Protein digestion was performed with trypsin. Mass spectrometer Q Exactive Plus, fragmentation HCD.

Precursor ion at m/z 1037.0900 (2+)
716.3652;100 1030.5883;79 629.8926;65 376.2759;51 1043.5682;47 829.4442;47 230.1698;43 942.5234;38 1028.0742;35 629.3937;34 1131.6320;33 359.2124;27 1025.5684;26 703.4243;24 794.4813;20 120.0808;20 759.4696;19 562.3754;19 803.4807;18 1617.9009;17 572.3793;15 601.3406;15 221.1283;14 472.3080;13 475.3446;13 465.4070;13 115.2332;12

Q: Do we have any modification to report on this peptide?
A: Yes. Modification entry: a TMT 6/10/11-plex tag on the N-terminus and a TMT 6/10/11-plex tag on K14.

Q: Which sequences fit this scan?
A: {"[TMT6plex]-ELEDLLTPLEESVK[TMT6plex]": "99%"}

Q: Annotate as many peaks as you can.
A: b4 716.3652 | y7 1030.5883 | y1 376.2759 | b7 1043.5682 | b5 829.4442 | cleaved tag 230.1698 | b6 942.5234 | precursor-H2O++ 1028.0742 | y8 1131.6320 | b1 359.2124 | b7-H2O 1025.5684 | y3 562.3754 | b3 601.3406 | y2 475.3446